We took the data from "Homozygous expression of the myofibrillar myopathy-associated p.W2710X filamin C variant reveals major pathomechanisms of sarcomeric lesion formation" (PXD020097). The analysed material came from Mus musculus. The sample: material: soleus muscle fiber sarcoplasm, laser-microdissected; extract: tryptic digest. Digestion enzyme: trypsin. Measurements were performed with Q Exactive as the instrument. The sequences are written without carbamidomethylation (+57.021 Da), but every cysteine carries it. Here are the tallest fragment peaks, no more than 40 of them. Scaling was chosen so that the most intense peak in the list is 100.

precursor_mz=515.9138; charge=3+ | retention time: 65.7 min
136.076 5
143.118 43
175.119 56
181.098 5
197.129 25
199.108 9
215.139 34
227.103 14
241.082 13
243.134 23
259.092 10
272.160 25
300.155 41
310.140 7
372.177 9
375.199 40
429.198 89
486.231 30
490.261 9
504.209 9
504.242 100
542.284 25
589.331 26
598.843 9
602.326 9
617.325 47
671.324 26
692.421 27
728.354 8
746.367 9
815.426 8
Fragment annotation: -
Proposed peptides: none found